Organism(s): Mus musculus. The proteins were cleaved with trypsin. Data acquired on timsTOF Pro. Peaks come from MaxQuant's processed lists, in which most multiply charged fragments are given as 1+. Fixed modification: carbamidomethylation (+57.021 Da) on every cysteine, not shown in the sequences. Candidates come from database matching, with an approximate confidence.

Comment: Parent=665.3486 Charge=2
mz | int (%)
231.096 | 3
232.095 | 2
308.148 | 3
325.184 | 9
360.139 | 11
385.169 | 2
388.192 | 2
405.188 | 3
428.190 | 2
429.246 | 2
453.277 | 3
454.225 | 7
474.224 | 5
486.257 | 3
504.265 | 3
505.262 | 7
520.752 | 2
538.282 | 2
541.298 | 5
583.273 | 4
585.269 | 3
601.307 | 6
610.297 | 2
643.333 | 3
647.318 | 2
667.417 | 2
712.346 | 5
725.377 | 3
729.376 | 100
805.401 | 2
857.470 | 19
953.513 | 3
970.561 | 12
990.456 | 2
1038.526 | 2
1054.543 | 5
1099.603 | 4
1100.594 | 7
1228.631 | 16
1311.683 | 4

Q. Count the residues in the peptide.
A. Peptide length = 11 residues.

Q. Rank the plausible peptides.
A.
* TEELKPQVEEK [confident, 99%]

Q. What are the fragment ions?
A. 504.27 [y4]; 729.38 [y6 +PQ]; 857.47 [y7 +K]; 429.25 [y7++]; 970.56 [y8 +L]; 1099.60 [y9 +E]; 1228.63 [y10 +E]; 231.10 [b2 +TE]; 360.14 [b3 +E]; 1054.54 [b9]; 486.26 [y4-H2O]; 308.15 [y5-NH3++]; 712.35 [y6-NH3]; 953.51 [y8-NH3]; 541.30 [y9-H2O++]; 325.18 [int(PQV)]; 454.23 [int(PQVE)]; 583.27 [int(PQVEE)]

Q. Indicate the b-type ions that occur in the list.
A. b2, b3 and b9.